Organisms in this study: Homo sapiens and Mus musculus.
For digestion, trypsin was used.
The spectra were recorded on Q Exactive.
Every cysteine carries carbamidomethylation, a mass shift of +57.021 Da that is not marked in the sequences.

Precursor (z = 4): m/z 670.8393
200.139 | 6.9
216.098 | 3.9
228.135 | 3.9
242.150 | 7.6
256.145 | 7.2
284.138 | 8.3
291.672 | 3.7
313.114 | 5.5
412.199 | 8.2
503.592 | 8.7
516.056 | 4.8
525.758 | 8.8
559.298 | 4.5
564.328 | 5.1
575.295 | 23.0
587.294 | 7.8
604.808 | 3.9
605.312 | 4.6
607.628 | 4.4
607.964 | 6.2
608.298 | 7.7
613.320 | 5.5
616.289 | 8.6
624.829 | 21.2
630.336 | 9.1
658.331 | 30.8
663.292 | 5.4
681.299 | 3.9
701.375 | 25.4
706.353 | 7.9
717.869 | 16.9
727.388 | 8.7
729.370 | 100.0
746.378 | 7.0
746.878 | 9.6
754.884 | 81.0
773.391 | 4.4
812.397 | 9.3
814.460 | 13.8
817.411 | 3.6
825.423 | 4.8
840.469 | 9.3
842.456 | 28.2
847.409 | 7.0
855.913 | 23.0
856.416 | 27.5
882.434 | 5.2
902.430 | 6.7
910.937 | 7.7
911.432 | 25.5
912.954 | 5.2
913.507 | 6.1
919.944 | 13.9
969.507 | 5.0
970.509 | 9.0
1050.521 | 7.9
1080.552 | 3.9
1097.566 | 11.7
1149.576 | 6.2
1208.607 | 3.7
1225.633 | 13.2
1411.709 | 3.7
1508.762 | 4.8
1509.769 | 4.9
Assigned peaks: 216.098 -> internal-QS, 242.150 -> internal-LQ, 256.145 -> internal-PW-CO, 284.138 -> internal-PW, 412.199 -> internal-PWQ, 503.592 -> y11+++, 559.298 -> a5, 564.328 -> y4, 587.294 -> b5, 604.808 -> y9-NH3++, 605.312 -> y9-NH3++ isotope, 613.320 -> y9++, 630.336 -> a6, 658.331 -> b6, 701.375 -> a7, 706.353 -> y10++, 727.388 -> y5, 729.370 -> b7, 746.378 -> y11-NH3++, 746.878 -> y11-NH3++ isotope, 754.884 -> y11++, 812.397 -> y12++, 814.460 -> a8, 825.423 -> b8-NH3, 840.469 -> y6, 842.456 -> b8, 847.409 -> b15-H2O++, 855.913 -> y13++, 856.416 -> b15++, 910.937 -> y14-H2O++, 911.432 -> y14-NH3++, 919.944 -> y14++, 969.507 -> y7, 970.509 -> b9, 1080.552 -> y8-NH3, 1097.566 -> y8, 1208.607 -> y9-NH3, 1225.633 -> y9, 1411.709 -> y10, 1508.762 -> y11, 1509.769 -> y11 isotope
Proposed sequence: IREGMAALQSDPWQQELYRNFK
Posterior probability: 99%
Alternatives: nothing close
Mods: none
Elemental formula: C119H182N34O35S
Calculated mass: 2679.3228 Da
Explained intensity: 77%
Bond coverage: 14 of 21
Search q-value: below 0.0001
Protein match: Very long-chain specific acyl-CoA dehydrogenase, mitochondrial (ACADVL, P49748)
Residues the ladder does not order: I1-M5, R19-K22